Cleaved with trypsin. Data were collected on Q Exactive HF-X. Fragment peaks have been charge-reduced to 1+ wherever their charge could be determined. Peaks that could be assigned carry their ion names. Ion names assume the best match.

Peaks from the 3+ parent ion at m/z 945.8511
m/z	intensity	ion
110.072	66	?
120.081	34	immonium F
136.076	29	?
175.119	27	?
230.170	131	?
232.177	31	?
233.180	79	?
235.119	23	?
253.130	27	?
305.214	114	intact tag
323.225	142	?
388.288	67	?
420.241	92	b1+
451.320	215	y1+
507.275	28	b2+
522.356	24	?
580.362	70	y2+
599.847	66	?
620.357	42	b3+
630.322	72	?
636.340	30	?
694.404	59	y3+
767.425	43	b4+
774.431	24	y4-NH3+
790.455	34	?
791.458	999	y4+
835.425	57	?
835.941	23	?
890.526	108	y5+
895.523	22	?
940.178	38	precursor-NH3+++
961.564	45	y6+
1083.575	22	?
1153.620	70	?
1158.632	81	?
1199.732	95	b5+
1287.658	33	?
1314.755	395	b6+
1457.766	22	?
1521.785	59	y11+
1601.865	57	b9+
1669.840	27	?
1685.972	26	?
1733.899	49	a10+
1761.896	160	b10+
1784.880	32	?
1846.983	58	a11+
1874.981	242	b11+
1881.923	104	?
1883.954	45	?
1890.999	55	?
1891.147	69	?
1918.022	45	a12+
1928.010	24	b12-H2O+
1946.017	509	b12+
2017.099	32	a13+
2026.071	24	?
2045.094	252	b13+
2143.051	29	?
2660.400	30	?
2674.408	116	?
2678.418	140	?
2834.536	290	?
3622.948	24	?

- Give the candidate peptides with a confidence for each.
  1) (+304.21)-DSLFK(+304.21)DGTEC(+57.02)LAVPNEK(+304.21) | 99%

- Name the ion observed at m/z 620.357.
  The signal at m/z 620.357 corresponds to b3+, namely the first 3 residues (DSL), charge 1+.

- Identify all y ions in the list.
  y1, y2, y3, y4, y5, y6 and y11.